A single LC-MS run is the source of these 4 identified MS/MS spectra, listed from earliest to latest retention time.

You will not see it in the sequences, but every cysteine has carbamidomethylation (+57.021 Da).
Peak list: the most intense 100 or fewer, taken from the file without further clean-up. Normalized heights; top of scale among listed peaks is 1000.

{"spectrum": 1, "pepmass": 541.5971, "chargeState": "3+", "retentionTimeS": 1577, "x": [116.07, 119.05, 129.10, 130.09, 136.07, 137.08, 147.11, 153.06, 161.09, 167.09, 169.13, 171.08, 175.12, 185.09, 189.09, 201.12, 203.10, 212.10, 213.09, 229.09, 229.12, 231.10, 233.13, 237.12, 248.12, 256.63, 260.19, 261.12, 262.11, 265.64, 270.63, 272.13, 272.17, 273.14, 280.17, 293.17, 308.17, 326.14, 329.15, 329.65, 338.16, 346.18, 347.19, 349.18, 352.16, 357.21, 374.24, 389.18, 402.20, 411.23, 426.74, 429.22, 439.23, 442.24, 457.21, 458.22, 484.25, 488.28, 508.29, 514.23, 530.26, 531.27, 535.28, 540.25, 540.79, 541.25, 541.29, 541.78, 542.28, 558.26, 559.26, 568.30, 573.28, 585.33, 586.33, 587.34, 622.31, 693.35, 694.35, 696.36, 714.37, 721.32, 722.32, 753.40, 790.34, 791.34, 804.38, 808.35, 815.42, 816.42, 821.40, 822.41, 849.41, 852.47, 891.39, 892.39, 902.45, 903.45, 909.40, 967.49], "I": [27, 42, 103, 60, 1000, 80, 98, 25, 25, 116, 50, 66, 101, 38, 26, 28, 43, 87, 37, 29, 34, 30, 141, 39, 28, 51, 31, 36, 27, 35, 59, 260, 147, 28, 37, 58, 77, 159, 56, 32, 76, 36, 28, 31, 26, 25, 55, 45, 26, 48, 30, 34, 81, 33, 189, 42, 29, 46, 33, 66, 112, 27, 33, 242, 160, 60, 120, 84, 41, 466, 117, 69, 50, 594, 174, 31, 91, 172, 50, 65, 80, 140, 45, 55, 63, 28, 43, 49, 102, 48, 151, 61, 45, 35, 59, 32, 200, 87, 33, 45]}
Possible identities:
* RN(deam)GQTYSTEPNNLK [0.90]
Matched peaks:
m/z 147.11: y1
m/z 260.19: y2
m/z 374.24: y3
m/z 488.28: y4
m/z 585.33: y5
m/z 293.17: y5++
m/z 714.37: y6
m/z 815.42: y7
m/z 902.45: y8
m/z 272.13: b2
m/z 329.15: b3
m/z 457.21: b4
m/z 558.26: b5
m/z 721.32: b6
m/z 808.35: b7
m/z 909.40: b8
m/z 129.10: y1-H2O
m/z 130.09: y1-NH3
m/z 357.21: y3-NH3
m/z 568.30: y5-NH3
m/z 696.36: y6-H2O
m/z 349.18: y6-NH3++
m/z 270.63: b5-H2O++
m/z 352.16: b6-H2O++
m/z 790.34: b7-H2O
m/z 891.39: b8-H2O
m/z 429.22: a4
m/z 530.26: a5
m/z 161.09: internal-ST-CO
m/z 171.08: internal-ST-H2O
m/z 189.09: internal-ST
m/z 203.10: internal-TE-CO
m/z 212.10: internal-PN
m/z 213.09: internal-TE-H2O
m/z 229.09: internal-NN
m/z 231.10: internal-TE
m/z 326.14: internal-PNN
m/z 439.23: internal-PNNL
m/z 136.07: immonium Y
m/z 137.08: immonium Y isotope
m/z 273.14: b2 isotope
m/z 458.22: b4 isotope
m/z 531.27: a5 isotope
m/z 559.26: b5 isotope
m/z 586.33: y5 isotope
m/z 587.34: y5 2nd isotope
m/z 722.32: b6 isotope
m/z 791.34: b7-H2O isotope
m/z 816.42: y7 isotope
m/z 892.39: b8-H2O isotope
m/z 903.45: y8 isotope

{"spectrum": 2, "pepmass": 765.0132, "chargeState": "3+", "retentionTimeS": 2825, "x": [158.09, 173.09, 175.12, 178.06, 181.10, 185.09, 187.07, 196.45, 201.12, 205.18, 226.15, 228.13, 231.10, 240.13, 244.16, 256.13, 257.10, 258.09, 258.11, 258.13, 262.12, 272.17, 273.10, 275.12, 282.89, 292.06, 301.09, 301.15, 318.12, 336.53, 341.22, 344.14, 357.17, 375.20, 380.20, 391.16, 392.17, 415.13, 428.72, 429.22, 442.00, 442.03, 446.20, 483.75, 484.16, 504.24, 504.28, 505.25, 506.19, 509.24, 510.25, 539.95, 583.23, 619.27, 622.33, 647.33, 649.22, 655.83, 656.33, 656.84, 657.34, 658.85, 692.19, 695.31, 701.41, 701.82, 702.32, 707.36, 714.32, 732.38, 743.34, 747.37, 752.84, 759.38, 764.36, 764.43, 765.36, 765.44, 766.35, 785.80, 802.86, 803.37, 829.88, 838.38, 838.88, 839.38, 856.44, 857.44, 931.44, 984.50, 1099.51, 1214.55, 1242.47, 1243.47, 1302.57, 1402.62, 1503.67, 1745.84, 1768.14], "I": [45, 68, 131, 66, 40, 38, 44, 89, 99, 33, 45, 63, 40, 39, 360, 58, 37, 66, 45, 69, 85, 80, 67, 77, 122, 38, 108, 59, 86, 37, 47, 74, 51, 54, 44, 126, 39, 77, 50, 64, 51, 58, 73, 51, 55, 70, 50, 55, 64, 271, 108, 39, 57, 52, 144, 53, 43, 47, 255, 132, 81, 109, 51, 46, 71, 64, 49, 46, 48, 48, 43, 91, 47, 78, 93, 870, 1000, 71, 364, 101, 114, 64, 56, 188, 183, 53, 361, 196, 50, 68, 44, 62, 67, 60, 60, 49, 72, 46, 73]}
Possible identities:
* CRN(deam)SVATTTSDDQPHIGNYR [0.90]
Matched peaks:
m/z 175.12: y1
m/z 509.24: y4
m/z 622.33: y5
m/z 759.38: y6
m/z 380.20: y6++
m/z 856.44: y7
m/z 428.72: y7++
m/z 984.50: y8
m/z 1099.51: y9
m/z 1214.55: y10
m/z 1402.62: y12
m/z 701.82: y12++
m/z 1503.67: y13
m/z 802.86: y14++
m/z 838.38: y15++
m/z 446.20: b8++
m/z 158.09: y1-NH3
m/z 743.34: y13-H2O++
m/z 829.88: y15-NH3++
m/z 415.13: b3-NH3
m/z 510.25: y4 isotope
m/z 702.32: y12++ isotope
m/z 803.37: y14++ isotope
m/z 838.88: y15++ isotope
m/z 839.38: y15++ 2nd isotope
m/z 857.44: y7 isotope

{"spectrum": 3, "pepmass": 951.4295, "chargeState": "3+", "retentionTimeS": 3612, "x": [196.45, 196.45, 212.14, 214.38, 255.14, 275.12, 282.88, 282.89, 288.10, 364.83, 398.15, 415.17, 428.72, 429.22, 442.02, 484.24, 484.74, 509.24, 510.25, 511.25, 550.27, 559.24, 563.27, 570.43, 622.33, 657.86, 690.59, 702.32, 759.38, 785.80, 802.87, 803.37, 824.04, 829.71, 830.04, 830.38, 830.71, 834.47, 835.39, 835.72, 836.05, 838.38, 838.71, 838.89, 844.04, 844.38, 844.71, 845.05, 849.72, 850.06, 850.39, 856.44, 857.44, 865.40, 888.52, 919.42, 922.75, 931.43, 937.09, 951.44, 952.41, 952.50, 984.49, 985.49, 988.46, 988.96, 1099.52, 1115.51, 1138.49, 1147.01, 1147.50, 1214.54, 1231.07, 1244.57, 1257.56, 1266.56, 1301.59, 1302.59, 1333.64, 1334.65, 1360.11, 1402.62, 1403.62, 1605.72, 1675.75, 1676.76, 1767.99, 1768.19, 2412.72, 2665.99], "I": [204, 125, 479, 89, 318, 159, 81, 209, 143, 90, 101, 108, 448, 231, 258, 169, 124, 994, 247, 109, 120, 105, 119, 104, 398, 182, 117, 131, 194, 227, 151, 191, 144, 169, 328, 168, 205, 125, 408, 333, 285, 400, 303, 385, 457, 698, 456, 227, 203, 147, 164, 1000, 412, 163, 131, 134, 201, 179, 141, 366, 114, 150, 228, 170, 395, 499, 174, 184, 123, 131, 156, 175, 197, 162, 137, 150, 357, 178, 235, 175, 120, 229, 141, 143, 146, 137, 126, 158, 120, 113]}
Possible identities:
* SSMPRCRN(deam)SVATTTSDDQPHIGNYR at M+1 [0.90]
Matched peaks:
m/z 509.24: y4
m/z 622.33: y5
m/z 759.38: y6
m/z 856.44: y7
m/z 428.72: y7++
m/z 984.49: y8
m/z 1099.52: y9
m/z 550.27: y9++
m/z 1214.54: y10
m/z 1301.59: y11
m/z 1402.62: y12
m/z 802.87: y14++
m/z 1675.75: y15
m/z 838.38: y15++
m/z 931.43: y17++
m/z 1147.01: y20++
m/z 1257.56: b23++
m/z 484.24: y8-NH3++
m/z 1138.49: y20-NH3++
m/z 288.10: b3-H2O
m/z 429.22: y7++ isotope
m/z 484.74: y8-NH3++ isotope
m/z 510.25: y4 isotope
m/z 511.25: y4 2nd isotope
m/z 803.37: y14++ isotope
m/z 838.89: y15++ isotope
m/z 857.44: y7 isotope
m/z 985.49: y8 isotope
m/z 1302.59: y11 isotope
m/z 1403.62: y12 isotope
m/z 1676.76: y15 isotope

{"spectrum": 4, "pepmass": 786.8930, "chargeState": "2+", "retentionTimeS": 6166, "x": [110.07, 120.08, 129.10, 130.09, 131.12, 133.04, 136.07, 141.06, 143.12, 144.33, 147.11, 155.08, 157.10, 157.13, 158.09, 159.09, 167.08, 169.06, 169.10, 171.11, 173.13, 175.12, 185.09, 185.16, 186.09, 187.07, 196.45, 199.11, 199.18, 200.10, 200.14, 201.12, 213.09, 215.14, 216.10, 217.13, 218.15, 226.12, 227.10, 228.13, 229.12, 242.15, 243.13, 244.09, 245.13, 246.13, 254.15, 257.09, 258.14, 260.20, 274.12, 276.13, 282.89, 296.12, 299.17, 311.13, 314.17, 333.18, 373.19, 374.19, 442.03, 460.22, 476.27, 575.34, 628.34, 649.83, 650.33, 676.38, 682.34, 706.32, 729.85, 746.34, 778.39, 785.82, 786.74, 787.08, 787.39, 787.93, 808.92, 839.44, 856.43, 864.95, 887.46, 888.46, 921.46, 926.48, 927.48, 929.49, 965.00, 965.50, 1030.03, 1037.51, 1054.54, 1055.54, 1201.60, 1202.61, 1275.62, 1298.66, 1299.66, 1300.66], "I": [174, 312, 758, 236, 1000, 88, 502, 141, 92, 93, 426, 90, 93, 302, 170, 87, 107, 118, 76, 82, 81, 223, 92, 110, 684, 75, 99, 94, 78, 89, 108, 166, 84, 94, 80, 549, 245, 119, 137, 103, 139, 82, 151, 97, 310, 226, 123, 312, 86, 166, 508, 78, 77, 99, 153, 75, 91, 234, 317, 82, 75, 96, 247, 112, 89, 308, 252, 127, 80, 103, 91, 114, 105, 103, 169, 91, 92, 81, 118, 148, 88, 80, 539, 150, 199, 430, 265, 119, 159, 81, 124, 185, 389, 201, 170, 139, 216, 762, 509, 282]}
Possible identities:
* LCPFQSYTVSELK at M+1 [0.99]
Matched peaks:
m/z 147.11: y1
m/z 260.20: y2
m/z 476.27: y4
m/z 575.34: y5
m/z 676.38: y6
m/z 839.44: y7
m/z 926.48: y8
m/z 1054.54: y9
m/z 1201.60: y10
m/z 1298.66: y11
m/z 649.83: y11++
m/z 729.85: y12++
m/z 274.12: b2
m/z 129.10: y1-H2O
m/z 130.09: y1-NH3
m/z 1037.51: y9-NH3
m/z 246.13: a2
m/z 373.19: internal-PFQ
m/z 460.22: internal-PFQS
m/z 120.08: immonium F
m/z 133.04: immonium C(cam)
m/z 136.07: immonium Y
m/z 374.19: internal-PFQ isotope
m/z 650.33: y11++ isotope
m/z 927.48: y8 isotope
m/z 1055.54: y9 isotope
m/z 1202.61: y10 isotope
m/z 1299.66: y11 isotope
m/z 1300.66: y11 2nd isotope

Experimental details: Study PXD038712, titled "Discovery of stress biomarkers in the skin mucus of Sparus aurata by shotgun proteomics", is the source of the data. The sample material stems from Sparus aurata. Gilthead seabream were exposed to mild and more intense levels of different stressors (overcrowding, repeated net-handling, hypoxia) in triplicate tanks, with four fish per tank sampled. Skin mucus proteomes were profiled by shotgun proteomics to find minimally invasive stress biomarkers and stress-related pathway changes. Experimental condition: material: skin mucus; treatment: hypoxia. Digested with trypsin. Mass spectrometer: Q Exactive.